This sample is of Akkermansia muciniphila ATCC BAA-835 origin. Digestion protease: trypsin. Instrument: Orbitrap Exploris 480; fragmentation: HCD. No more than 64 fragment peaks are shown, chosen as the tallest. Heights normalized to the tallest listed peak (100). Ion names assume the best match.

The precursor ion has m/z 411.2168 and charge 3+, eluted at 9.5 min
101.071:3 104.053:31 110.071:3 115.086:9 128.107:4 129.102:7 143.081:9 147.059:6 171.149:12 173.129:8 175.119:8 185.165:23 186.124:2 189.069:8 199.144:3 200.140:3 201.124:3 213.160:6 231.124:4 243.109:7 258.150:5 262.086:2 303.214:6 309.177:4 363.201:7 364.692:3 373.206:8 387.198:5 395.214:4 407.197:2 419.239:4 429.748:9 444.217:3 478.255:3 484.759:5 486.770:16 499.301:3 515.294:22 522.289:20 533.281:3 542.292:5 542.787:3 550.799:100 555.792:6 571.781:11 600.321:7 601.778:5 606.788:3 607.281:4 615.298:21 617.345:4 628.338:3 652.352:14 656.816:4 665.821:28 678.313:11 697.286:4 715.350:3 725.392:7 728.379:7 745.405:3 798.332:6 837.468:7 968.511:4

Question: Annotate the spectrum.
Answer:
- 550.80: y11^2
- 104.05: immonium M
- 615.30: b6
- 522.29: y10^2
- 486.77: y9^2
- 429.75: y8^2
- 373.21: y7^2
- 189.07: b2
- 175.12: y1
- 600.32: y6-NH3
- 728.38: y7-NH3
- 243.11: internal-GAN
- 309.18: y6^2
- 617.35: y6
- 364.69: y7-NH3^2
- 745.41: y7
- 478.26: y9-NH3^2
- 101.07: immonium Q

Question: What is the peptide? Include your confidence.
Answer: MGANIQGAGTRR
Estimated confidence: near certain, 99%

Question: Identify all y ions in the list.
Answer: y1, y6, y7, y8, y9, y10 and y11.

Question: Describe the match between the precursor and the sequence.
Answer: Expected m/z 411.2157; deviation +2.8 ppm.

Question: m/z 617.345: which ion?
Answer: The ion at m/z 617.345 is y6, corresponding to the last 6 residues (GAGTRR), charge 1+.

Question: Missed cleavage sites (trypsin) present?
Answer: The missed-cleavage count is 1, with no cut after R11.